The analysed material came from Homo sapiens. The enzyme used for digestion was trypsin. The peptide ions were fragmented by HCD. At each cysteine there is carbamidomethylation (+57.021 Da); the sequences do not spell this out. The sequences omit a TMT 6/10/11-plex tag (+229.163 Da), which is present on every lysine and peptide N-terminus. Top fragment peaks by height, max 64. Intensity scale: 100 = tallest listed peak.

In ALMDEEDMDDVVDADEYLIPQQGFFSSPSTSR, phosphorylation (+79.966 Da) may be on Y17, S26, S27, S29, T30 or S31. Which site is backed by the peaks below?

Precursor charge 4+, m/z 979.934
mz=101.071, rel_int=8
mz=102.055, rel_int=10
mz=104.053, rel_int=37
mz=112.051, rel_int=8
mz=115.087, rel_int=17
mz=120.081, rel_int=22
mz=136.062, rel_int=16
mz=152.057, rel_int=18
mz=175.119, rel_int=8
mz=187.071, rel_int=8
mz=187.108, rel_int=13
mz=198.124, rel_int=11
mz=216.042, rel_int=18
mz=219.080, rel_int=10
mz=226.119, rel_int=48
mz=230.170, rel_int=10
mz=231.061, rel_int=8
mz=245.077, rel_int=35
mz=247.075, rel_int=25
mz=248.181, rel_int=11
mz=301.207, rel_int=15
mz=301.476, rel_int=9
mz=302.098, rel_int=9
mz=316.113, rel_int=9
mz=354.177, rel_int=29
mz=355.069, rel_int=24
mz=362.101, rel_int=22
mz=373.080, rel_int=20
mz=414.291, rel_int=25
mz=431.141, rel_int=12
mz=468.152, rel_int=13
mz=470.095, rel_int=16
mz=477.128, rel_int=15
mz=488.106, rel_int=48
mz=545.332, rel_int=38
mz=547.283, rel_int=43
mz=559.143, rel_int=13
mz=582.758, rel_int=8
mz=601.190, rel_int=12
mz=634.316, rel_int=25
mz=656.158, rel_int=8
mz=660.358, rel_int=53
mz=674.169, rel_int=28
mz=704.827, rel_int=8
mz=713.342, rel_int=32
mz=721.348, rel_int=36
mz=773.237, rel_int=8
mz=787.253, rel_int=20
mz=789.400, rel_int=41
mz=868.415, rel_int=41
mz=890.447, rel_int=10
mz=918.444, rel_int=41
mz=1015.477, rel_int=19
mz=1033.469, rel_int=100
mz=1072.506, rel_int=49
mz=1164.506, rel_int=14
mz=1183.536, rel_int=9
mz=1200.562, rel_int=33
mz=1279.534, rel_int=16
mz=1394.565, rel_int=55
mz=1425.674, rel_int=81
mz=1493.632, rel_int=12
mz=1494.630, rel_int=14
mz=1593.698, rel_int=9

Y17 fits y8 at 868.415, y10 at 1072.506 and y13 at 1425.674; the alternative, S26, fails to. When tested against y8 at 868.415, y10 at 1072.506 and y13 at 1425.674, the placement at Y17 holds and the placement at S27 does not. The site that agrees with y5 at 547.283, y10 at 1072.506 and y13 at 1425.674 is Y17 and not S29. With the modification at Y17, the peptide reads ALMDEEDMDDVVDADEY(+79.97)LIPQQGFFSSPSTSR.

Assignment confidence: 0.99
Ions assigned:
imm. Q: 101.07
imm. E: 102.06
imm. M: 104.05
imm. F: 120.08
y1: 175.12
internal DA: 187.07
internal PQ-CO: 198.12
imm. Y(ph): 216.04
internal MD-CO: 219.08
internal PQ: 226.12
whole tag: 230.17
internal DD: 231.06
internal DE: 245.08
internal MD: 247.08
b1: 301.21
internal DAD: 302.10
internal ADE: 316.11
internal PQQ: 354.18
internal EY(+79.97)-H2O: 355.07
internal DMD: 362.10
internal EY(+79.97): 373.08
b2: 414.29
internal DADE: 431.14
internal DEY(+79.97)-H2O: 470.10
internal DMDD: 477.13
internal DEY(+79.97): 488.11
b3: 545.33
y5: 547.28
internal ADEY(+79.97): 559.14
internal DEY(+79.97)L: 601.19
y6: 634.32
b4: 660.36
y13-NH3(2+): 704.83
y13(2+): 713.34
y7: 721.35
b5: 789.40
y8: 868.42
a6: 890.45
b6: 918.44
y9: 1015.48
b7: 1033.47
y10: 1072.51
b8: 1164.51
y11-NH3: 1183.54
y11: 1200.56
b9: 1279.53
b10: 1394.57
y13: 1425.67
b11: 1493.63
b11 M+1: 1494.63